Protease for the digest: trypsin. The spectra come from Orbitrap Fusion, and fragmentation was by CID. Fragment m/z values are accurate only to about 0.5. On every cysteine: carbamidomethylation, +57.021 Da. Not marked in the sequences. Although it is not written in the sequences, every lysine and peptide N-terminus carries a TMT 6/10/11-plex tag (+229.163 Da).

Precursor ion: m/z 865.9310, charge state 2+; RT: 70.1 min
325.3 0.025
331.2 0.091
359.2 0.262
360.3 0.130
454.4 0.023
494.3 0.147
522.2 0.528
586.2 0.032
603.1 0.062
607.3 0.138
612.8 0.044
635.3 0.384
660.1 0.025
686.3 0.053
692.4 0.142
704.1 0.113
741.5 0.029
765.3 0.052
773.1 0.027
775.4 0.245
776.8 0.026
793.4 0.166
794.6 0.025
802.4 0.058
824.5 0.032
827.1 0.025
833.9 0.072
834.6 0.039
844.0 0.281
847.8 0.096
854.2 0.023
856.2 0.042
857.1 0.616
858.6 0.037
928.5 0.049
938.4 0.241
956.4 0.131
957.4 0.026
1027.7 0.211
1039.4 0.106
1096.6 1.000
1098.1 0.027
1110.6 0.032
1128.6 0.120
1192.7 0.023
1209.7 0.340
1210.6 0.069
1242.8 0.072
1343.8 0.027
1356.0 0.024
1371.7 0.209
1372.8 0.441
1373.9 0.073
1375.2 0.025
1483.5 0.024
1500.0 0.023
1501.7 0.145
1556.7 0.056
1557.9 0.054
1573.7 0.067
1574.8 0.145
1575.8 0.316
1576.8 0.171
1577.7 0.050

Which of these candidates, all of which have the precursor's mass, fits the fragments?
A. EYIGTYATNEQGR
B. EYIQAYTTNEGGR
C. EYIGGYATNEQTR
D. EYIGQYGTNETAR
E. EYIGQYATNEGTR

A, which is EYIGTYATNEQGR.

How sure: near certain, 99%
Peak identities:
331.2	a(1)
359.2	b(1)
494.3	a(2)
522.2	b(2)
586.2	y(5)-NH3
607.3	a(3)
635.3	b(3)
686.3	y(6)-H2O
692.4	b(4)
775.4	y(7) or b(5)-H2O
793.4	b(5)
794.6	b(5) isotope
857.1	p-H2O++
928.5	a(6)
938.4	y(8)
956.4	b(6)
957.4	b(6) isotope
1027.7	b(7)
1039.4	y(9)
1096.6	y(10)
1110.6	b(8)-H2O
1128.6	b(8)
1209.7	y(11)
1210.6	y(11) isotope
1242.8	b(9)
1371.7	b(10)
1372.8	y(12)
1373.9	y(12) isotope
1556.7	b(12)
1557.9	b(12) isotope